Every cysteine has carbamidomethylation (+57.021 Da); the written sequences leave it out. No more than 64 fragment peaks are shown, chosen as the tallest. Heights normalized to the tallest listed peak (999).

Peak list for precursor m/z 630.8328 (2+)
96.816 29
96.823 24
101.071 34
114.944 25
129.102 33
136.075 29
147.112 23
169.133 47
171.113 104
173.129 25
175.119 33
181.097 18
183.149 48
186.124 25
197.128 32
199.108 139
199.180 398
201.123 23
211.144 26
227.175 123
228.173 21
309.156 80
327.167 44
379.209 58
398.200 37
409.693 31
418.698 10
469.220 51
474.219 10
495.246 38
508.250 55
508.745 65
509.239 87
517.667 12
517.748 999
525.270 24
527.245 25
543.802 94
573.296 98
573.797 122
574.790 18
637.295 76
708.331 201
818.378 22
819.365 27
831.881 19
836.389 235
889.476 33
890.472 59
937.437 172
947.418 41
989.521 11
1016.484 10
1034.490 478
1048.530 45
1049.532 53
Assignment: LIPTQAEEGFR (99%)
Formula: C56H89N15O18; Precursor error: +0.0 ppm; Intensity explained: 78%; Cleavages seen: 8 of 10; Order taken from the database: G9-F10
Assignments:
y9 2+: 517.748
y9: 1034.490
a2: 199.180
y7: 836.389
y6: 708.331
y8: 937.437
internal-PT: 199.108
b2: 227.175
internal-PT-CO: 171.113
y9-NH3 2+: 509.239
internal-PTQ-H2O: 309.156
y5: 637.295
y9-H2O 2+: 508.745
y3: 379.209
y4: 508.250
y8 2+: 469.220
internal-IP-CO: 183.149
internal-PTQ: 327.167
internal-PTQA: 398.200
imm. Q: 101.071
y1: 175.119
y7-H2O 2+: 409.693
y7-NH3: 819.365
internal-IP: 211.144
internal-PTQAE: 527.245
y7-H2O: 818.378
internal-PT-H2O: 181.097
y7 2+: 418.698
y9-H2O: 1016.484

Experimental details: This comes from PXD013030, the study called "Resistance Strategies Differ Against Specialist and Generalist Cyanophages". The sample: organism: Synechococcus; treatment: uninfected. The digest was prepared with trypsin. The fragmentation method was HCD, and the measurements were made on Q Exactive.